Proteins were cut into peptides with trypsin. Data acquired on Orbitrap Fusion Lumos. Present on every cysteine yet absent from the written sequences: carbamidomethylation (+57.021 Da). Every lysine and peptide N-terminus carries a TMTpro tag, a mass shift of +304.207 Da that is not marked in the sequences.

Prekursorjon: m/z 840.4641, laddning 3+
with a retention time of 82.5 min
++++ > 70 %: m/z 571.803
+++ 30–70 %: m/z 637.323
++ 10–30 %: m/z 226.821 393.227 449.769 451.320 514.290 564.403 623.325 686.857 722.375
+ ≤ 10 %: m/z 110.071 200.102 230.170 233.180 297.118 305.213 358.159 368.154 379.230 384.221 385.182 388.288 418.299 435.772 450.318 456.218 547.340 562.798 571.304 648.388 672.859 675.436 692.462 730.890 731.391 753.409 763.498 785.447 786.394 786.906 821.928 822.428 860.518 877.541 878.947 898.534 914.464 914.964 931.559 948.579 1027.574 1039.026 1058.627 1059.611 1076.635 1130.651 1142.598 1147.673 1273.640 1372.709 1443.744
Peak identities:
* 451.320 = y1 +K
* 564.403 = y2 +L
* 692.462 = y3 +Q
* 763.498 = y4 +A
* 877.541 = y5 +N
* 948.579 = y6 +A
* 1076.635 = y7 +Q
* 1147.673 = y8 +A
* 418.299 = b1 +I
* 547.340 = b2 +E
* 648.388 = b3 +T
* 785.447 = b4 +H
* 393.227 = b4++
* 898.534 = b5 +L
* 449.769 = b5++
* 1027.574 = b6 +E
* 514.290 = b6++
* 1142.598 = b7 +D
* 571.803 = b7++
* 1273.640 = b8 +M
* 637.323 = b8++
* 1372.709 = b9 +V
* 686.857 = b9++
* 1443.744 = b10 +A
* 722.375 = b10++
* 821.928 = b12++ +QA
* 878.947 = b13++ +N
* 914.464 = b14++ +A
* 675.436 = y3-NH3
* 860.518 = y5-NH3
* 931.559 = y6-NH3
* 1059.611 = y7-NH3
* 1130.651 = y8-NH3
* 384.221 = b4-H2O++
* 562.798 = b7-H2O++
* 200.102 = internal AQ
* 358.159 = internal LED
* 368.154 = internal ETH
* 385.182 = internal AQAN
* 110.071 = immonium H
* 305.213 = cleaved tag
* 822.428 = b12++ isotope
* 914.964 = b14++ isotope
ID: IETHLEDMVAQANAQLK 0.99
Modified residues: only the fixed ones; Formula: C97[13C]14H185N25[15N]4O34S; Monoisotopic mass: 2518.3711 Da; Precursor mass error: -0.2 ppm; Explained intensity: 84%; Bond coverage: 16 of 16; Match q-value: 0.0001; Precursor neutral mass: 2518.370 Da